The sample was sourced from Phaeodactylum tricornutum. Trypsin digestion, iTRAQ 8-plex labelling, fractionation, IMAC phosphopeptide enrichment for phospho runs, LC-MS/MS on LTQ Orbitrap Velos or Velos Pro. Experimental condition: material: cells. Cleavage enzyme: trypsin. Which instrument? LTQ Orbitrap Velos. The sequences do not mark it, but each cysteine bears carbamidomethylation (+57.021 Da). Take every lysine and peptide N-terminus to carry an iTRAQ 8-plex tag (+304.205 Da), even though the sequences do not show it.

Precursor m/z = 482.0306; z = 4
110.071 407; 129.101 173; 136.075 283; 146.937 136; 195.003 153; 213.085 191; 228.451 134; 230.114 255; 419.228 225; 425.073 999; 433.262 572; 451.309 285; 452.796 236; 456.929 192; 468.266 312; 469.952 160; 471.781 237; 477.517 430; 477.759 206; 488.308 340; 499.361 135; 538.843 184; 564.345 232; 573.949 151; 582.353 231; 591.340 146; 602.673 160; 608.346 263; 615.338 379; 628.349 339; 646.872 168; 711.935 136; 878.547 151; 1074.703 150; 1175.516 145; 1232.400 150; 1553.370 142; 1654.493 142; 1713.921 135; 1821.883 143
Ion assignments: {"452.796": "y5++", "488.308": "y6++", "538.843": "y7++", "582.353": "y8++", "468.266": "b1", "615.338": "b2", "646.872": "y9-H2O++", "136.075": "immonium Y"}
Candidate: YFFSTATVKPR
Assignment confidence: 0.99
PTMs: only the fixed ones
Formula: C77[13C]14H141N21[15N]2O22
Theoretical neutral mass: 1924.1032 Da
Organism: Phaeodactylum tricornutum
Measured neutral mass: 1924.093 Da